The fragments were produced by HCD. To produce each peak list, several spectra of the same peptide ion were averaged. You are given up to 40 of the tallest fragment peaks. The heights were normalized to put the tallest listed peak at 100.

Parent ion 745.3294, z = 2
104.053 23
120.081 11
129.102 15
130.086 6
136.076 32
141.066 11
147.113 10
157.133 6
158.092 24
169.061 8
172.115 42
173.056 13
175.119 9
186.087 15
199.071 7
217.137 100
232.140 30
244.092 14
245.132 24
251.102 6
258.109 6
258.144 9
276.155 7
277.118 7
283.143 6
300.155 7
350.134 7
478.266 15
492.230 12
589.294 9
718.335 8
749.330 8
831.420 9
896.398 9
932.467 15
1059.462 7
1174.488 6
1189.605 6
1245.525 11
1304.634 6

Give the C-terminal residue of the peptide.
Lysine, i.e. K.

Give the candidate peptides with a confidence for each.
MLADYFEQSEEK
Confidence: 0.99

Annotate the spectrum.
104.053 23 imm M
120.081 11 imm F
129.102 15 y1-H2O+
130.086 6 y1-NH3+
136.076 32 imm Y
141.066 11 ?
147.113 10 y1+
157.133 6 ?
158.092 24 ?
169.061 8 ?
172.115 42 ?
173.056 13 ?
175.119 9 ?
186.087 15 ?
199.071 7 ?
217.137 100 a2+
232.140 30 ?
244.092 14 ?
245.132 24 b2+
251.102 6 ?
258.109 6 internal EQ
258.144 9 y2-H2O+
276.155 7 y2+
277.118 7 internal FE
283.143 6 ?
300.155 7 internal LAD
350.134 7 internal ADY
478.266 15 ?
492.230 12 y4+
589.294 9 ?
718.335 8 ?
749.330 8 y6+
831.420 9 ?
896.398 9 y7+
932.467 15 ?
1059.462 7 y8+
1174.488 6 y9+
1189.605 6 ?
1245.525 11 y10+
1304.634 6 ?

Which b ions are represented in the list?
b2.

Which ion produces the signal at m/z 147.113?
m/z: 147.113 | Ion: y1+ | Description: the last residue (K), charge 1+

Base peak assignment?
m/z: 217.137 | Ion: a2+ | Description: the first 2 residues (ML), charge 1+, minus CO